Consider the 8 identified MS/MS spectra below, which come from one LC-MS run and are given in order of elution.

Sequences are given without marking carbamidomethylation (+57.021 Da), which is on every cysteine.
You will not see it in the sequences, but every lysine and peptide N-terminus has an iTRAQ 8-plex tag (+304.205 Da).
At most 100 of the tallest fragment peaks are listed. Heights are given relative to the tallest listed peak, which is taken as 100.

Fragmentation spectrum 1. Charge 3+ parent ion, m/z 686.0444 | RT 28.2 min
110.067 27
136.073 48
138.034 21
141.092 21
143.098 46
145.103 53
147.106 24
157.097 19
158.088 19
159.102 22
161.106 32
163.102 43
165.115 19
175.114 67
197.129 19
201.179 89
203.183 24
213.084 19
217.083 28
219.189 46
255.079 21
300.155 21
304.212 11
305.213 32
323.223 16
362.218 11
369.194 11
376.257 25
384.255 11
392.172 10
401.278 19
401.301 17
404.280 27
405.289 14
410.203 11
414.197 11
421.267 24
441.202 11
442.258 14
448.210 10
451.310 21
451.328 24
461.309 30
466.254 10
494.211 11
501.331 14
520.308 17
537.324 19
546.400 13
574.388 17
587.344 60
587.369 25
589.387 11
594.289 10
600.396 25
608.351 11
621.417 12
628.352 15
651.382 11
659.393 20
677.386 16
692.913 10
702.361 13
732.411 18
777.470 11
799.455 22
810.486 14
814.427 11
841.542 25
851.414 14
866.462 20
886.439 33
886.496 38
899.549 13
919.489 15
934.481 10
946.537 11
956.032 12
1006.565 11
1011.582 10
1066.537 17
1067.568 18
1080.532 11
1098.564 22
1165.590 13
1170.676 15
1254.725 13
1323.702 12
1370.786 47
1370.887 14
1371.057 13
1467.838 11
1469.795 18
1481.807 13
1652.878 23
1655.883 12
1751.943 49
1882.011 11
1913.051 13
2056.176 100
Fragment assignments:
587.344	y5
1098.564	y10
1652.878	y15
404.280	b1 +V
461.309	b2 +G
574.388	b3 +L
1170.676	b8
1469.795	b11 +SPD
1655.883	b13 +GE
1882.011	b15 +LI
384.255	y3-NH3
1080.532	y10-H2O
1751.943	b14-NH3
546.400	a3
305.213	whole tag
Proposed sequence: VGLLDRPDSPDGELIR
Chance of being right: 0.90
Elemental formula: C82[13C]7H150N25[15N]O29
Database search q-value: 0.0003

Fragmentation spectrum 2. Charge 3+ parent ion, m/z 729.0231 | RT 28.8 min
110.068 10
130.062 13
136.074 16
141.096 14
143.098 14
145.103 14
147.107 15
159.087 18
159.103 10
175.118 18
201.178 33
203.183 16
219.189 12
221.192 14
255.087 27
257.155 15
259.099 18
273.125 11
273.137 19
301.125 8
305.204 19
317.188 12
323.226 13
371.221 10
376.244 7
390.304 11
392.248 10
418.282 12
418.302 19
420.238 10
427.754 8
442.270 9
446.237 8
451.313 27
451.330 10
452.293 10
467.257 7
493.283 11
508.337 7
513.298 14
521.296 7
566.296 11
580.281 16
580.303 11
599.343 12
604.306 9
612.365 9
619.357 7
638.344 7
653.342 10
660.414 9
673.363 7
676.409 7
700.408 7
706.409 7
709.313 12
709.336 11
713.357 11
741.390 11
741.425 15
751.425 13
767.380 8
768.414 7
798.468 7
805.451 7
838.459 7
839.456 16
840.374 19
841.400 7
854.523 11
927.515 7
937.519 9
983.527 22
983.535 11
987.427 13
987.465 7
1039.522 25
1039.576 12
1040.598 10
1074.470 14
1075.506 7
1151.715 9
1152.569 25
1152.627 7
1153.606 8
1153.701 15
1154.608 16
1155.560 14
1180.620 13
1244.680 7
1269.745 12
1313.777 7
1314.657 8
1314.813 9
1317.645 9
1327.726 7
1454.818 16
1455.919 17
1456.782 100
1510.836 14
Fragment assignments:
175.118	y1 +R
580.281	y5
709.336	y6 +E
840.374	y7 +M
987.427	y8 +F
1074.470	y9 +S
442.270	b1 +H
257.155	b2++ +A
612.365	b3 +V
741.425	b4 +E
371.221	b4++
427.754	b5++ +L
983.535	b6 +E
673.363	b9++ +QSF
1180.620	b8-H2O
110.068	immonium H
136.074	immonium Y
Proposed sequence: HAVELEQSFMEGAYNR
Chance of being right: 0.99
Elemental formula: C88[13C]7H145N26[15N]O30S
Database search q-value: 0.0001

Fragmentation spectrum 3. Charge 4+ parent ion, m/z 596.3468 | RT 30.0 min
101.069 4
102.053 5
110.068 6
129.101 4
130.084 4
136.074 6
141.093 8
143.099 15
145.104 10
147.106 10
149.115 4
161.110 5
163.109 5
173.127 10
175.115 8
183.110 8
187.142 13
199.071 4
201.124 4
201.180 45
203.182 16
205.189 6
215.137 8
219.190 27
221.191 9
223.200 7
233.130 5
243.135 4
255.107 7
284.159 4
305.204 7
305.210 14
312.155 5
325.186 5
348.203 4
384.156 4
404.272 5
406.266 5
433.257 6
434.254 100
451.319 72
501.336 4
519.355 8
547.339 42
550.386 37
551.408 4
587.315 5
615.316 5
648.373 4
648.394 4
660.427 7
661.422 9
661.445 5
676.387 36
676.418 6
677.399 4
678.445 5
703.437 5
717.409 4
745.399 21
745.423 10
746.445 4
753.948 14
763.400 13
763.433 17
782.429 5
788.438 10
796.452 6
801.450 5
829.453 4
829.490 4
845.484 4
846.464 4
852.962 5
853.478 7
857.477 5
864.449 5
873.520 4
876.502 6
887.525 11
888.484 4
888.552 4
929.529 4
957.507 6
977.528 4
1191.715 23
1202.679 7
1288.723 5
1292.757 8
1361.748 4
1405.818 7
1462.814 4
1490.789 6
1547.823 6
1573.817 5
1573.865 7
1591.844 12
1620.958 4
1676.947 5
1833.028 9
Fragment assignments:
451.319	y1 +K
550.386	y2 +V
678.445	y3 +Q
1292.757	y8
1405.818	y9 +L
753.948	y10++ +T
434.254	b1 +E
547.339	b2 +L
676.387	b3 +E
763.400	b4 +S
876.502	b5 +L
977.528	b6 +T
1361.748	b9 +LDR
1490.789	b10 +E
1591.844	b11 +T
852.962	b12++ +I
661.422	y3-NH3
745.423	y10-NH3++
845.484	y12-NH3++
745.399	b4-H2O
1573.817	b11-H2O
406.266	a1
648.394	a3
173.127	SL-CO internal
187.142	LT-CO internal
201.124	SL internal
215.137	LT internal
243.135	LE internal
305.210	whole tag
Proposed sequence: ELESLTLDRETIQVK
Chance of being right: 0.99
Elemental formula: C90[13C]14H180N26[15N]2O34
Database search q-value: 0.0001

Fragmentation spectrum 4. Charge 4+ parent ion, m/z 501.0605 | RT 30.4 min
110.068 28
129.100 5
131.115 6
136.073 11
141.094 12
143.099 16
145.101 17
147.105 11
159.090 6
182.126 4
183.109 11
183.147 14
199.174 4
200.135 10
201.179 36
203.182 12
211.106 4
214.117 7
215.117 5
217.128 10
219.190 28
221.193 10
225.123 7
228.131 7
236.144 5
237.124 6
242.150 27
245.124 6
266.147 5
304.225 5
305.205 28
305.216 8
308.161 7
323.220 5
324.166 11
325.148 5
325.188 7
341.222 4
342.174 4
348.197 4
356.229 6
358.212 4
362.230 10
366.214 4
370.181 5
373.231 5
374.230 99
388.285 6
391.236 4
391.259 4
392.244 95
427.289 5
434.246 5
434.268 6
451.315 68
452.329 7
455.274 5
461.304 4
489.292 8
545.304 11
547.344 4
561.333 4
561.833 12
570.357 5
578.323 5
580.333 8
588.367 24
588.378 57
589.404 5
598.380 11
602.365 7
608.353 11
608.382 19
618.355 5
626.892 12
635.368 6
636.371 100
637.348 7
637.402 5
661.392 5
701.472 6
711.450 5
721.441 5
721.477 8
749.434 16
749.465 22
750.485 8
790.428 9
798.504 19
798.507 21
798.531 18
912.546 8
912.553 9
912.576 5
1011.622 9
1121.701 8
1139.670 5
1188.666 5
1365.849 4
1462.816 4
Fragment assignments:
451.315	y1 +K
588.378	y2 +H
701.472	y3 +I
798.507	y4 +P
912.553	y5 +N
1011.622	y6 +V
1139.670	y7 +Q
626.892	y8++ +L
1365.849	y9 +L
392.244	b1 +S
489.292	b2 +P
636.371	b3 +F
749.465	b4 +L
561.833	y7-NH3++
618.355	b3-H2O
461.304	a2
608.382	a3
325.188	NPI internal
342.174	QVN internal
358.212	PFL internal
110.068	immonium H
Proposed sequence: SPFLLQVNPIHK
Chance of being right: 0.99
Elemental formula: C80[13C]14H153N23[15N]2O22
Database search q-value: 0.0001

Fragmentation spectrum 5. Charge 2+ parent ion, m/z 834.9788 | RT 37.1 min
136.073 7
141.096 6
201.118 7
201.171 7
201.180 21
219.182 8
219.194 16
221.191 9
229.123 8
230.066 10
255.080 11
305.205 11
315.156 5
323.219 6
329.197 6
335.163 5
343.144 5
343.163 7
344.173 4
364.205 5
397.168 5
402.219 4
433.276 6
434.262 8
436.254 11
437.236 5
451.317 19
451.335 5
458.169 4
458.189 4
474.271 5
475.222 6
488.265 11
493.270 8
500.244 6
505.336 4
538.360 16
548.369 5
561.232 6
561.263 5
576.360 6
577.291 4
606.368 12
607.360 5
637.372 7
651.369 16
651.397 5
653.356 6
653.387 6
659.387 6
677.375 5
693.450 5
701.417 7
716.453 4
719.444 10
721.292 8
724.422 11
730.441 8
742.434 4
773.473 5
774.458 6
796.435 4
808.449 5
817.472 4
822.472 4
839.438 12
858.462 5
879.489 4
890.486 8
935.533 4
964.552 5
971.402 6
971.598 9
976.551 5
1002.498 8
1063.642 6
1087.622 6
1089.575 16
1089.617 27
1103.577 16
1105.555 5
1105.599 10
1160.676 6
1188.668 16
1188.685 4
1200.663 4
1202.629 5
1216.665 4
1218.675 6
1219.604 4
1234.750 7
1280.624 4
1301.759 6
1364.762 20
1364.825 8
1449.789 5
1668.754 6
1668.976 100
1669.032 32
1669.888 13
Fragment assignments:
451.317	y1 +K
693.450	y3 +EL
1063.642	y6 +IEQ
436.254	b1 +M
493.270	b2 +G
606.368	b3 +I
719.444	b4 +I
976.551	b6 +EQ
1105.599	b7 +E
1218.675	b8 +L
1200.663	b8-H2O
Proposed sequence: MGIIEQELK
Chance of being right: 0.90
Elemental formula: C60[13C]14H129N17[15N]2O21S
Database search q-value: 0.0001

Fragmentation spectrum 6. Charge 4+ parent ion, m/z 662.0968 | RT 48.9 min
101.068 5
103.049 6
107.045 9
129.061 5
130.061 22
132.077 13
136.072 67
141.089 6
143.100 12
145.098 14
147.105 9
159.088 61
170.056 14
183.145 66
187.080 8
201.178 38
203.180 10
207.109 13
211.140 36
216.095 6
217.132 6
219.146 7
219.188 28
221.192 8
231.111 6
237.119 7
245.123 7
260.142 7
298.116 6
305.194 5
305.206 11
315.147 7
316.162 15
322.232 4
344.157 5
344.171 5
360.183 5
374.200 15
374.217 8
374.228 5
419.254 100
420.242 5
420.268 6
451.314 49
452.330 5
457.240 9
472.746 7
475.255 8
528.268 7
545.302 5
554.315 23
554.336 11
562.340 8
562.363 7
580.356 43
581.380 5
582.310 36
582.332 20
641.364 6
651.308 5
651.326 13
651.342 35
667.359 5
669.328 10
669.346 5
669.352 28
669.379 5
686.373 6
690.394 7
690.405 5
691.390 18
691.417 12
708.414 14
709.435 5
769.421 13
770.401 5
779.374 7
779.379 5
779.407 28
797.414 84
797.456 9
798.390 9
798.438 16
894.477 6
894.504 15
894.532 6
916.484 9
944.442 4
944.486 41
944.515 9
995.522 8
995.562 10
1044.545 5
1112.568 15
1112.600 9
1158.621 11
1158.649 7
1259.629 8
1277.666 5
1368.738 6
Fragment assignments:
451.314	y1 +K
580.356	y2 +E
708.414	y3 +Q
894.504	y4 +W
995.562	y5 +T
1158.621	y6 +Y
1368.738	y8 +PI
419.254	b1 +N
582.310	b2 +Y
669.352	b3 +S
797.414	b4 +Q
944.486	b5 +F
1277.666	b8 +VSF
562.340	y2-H2O
690.405	y3-H2O
691.390	y3-NH3
916.484	y12-NH3++
651.342	b3-H2O
779.407	b4-H2O
1112.568	b7-H2O
1259.629	b8-H2O
554.315	a2
641.364	a3
769.421	a4
315.147	WQ internal
475.255	PIYT internal
Proposed sequence: NYSQFVSFPIYTWQEK
Chance of being right: 0.99
Elemental formula: C112[13C]14H181N27[15N]2O33
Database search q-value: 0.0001

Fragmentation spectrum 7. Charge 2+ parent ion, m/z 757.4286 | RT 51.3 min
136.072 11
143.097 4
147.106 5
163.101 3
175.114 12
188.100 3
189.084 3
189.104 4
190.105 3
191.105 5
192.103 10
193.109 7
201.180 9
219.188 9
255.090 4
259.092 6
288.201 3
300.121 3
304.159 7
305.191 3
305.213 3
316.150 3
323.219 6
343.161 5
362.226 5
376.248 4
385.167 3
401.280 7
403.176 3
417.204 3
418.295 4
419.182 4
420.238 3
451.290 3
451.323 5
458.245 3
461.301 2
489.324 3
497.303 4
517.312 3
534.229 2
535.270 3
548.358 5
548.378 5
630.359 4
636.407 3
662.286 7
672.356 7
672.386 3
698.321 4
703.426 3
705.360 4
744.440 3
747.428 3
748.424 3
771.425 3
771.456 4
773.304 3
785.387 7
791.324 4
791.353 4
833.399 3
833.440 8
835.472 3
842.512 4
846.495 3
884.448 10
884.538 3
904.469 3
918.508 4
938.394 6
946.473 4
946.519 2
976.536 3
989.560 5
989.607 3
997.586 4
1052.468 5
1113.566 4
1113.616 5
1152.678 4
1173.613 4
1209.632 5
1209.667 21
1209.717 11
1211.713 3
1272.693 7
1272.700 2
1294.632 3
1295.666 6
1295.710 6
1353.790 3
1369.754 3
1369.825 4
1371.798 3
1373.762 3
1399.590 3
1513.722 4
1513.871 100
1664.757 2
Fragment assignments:
175.114	y1 +R
288.201	y2 +L
401.280	y3 +I
630.359	y5 +ND
842.512	y7 +VL
989.560	y8 +F
362.226	b1 +G
672.356	b3 +YF
771.425	b4 +V
1113.566	b7 +LND
1209.632	b8-NH3
497.303	a2
748.424	parent-H2O++
136.072	immonium Y
Proposed sequence: GYFVLNDILR
Chance of being right: 0.90
Elemental formula: C64[13C]7H112N17[15N]O18
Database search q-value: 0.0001

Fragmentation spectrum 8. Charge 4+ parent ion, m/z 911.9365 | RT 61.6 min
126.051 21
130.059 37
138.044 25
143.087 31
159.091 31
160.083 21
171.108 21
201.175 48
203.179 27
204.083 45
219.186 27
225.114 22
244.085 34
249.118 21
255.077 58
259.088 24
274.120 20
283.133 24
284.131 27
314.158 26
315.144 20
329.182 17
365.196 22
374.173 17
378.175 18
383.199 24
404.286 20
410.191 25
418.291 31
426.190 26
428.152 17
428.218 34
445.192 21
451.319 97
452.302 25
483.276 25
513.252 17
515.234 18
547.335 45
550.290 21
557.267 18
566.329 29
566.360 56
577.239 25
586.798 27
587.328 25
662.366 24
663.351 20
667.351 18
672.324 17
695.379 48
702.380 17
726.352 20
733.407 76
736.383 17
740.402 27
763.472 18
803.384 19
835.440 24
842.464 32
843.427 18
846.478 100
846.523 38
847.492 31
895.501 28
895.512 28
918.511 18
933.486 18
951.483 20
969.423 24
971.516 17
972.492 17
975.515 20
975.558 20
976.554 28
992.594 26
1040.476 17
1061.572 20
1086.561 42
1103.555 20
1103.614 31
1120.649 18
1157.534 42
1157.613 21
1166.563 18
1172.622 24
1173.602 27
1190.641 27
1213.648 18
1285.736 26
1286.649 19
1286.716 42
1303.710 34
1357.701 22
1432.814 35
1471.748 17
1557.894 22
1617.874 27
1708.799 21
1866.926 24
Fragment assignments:
451.319	y1 +K
695.379	y3 +ED
842.464	y4 +F
971.516	y5 +E
418.291	b1 +I
547.335	b2 +E
662.366	b3 +D
733.407	b4 +A
846.478	b5 +I
975.515	b6 +E
1190.641	b8 +QS
1303.710	b9 +I
1617.874	b11 +QW
1086.561	b7-NH3
1172.622	b8-H2O
1173.602	b8-NH3
329.182	QSI internal
159.091	immonium W
Proposed sequence: IEDAIEQSIQWLDSNQLAEADEFEDK
Chance of being right: 0.99
Elemental formula: C145[13C]14H246N38[15N]2O57
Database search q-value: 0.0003

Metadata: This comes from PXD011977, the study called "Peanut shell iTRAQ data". The material is from Arachis hypogaea. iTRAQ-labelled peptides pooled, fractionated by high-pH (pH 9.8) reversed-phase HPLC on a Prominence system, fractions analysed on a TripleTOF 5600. Conditions of this sample: run type: fraction series; material: shell; extract: high-pH reversed-phase peptide fraction; itraq channels: mixed treatment conditions. Proteins were subjected to digestion with trypsin. Instrument for these spectra: TripleTOF 5600.